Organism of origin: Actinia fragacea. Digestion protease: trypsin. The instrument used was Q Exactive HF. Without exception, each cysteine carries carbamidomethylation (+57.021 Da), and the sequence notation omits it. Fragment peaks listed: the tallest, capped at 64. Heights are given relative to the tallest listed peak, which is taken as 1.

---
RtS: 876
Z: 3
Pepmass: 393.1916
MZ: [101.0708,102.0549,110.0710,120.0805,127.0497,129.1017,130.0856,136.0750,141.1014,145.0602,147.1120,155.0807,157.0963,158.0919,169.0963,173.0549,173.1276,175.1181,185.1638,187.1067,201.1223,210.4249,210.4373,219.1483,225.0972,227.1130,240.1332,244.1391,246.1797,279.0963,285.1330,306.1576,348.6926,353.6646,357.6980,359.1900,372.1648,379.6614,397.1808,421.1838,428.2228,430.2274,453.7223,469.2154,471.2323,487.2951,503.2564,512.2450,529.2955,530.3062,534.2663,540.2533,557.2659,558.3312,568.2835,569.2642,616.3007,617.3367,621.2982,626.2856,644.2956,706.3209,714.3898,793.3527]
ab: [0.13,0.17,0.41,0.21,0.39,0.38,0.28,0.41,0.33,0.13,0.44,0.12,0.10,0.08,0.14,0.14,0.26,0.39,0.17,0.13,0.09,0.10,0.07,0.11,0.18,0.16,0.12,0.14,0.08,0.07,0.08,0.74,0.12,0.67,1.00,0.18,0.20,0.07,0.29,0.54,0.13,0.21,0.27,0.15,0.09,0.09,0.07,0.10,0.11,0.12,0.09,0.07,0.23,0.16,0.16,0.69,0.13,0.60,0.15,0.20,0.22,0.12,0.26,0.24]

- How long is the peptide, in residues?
  The peptide is 10 residues long.

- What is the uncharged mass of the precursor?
  The value is 1176.553 Da, the product of (m/z − 1.00728) and 3.

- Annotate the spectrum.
  y(1) (175.1181), y(2) (306.1576), y(3) (421.1838), y(4) (534.2663), y(5) (621.2982), b(2) (244.1391), b(4) (428.2228), b(5) (557.2659), b(6) (644.2956), y(1)-NH3 (158.0919), b(2)-NH3 (227.1130), b(6)-H2O (626.2856), a(6) (616.3007), imm(E) (102.0549)

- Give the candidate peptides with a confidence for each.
  SRPSESIDMR
How sure: firm